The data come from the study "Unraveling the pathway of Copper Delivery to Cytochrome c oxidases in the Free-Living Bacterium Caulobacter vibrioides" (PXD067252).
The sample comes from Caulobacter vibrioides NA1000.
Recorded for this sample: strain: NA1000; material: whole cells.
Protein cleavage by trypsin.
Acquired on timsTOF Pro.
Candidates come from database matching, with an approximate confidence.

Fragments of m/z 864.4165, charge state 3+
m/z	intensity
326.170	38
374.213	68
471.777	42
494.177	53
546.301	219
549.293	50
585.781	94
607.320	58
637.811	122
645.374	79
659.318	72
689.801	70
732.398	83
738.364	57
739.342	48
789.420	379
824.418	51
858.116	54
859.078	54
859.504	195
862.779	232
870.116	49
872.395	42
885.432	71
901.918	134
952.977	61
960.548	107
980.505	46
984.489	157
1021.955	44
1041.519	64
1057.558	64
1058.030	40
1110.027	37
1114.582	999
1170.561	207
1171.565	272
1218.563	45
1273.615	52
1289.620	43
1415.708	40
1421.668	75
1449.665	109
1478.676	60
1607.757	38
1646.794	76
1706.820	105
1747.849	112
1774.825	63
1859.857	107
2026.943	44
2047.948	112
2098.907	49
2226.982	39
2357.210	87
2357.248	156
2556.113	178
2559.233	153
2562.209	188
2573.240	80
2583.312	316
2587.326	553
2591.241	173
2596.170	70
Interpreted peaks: 374.213 (y3 +AQR); 546.301 (y5 +TA); 645.374 (y6 +V); 732.398 (y7 +S); 789.420 (y8 +G); 1114.582 (y11 +PDL); 637.811 (y12++ +C(cam)); 1421.668 (y13 +F); 1607.757 (y15 +GE); 1706.820 (y16 +V); 607.320 (b6); 738.364 (b7 +M); 885.432 (b8 +F); 984.489 (b9 +V); 1041.519 (b10 +G); 1170.561 (b11 +E); 585.781 (b11++); 659.318 (b12++ +F); 739.342 (b13++ +C(cam)); 901.918 (b16++ +PDL); 1859.857 (b17 +G); 549.293 (y11-NH3++); 2591.241 (parent); 326.170 (int. PDL); 1171.565 (b11 isotope)
Interpretation: GLEHAVMFVGEFC(cam)PDLGSVTAAQR (prob. 99%)
PTMs: carbamidomethylation on C13
Formula: C113H175N31O35S2
Share of listed intensity explained: 49%
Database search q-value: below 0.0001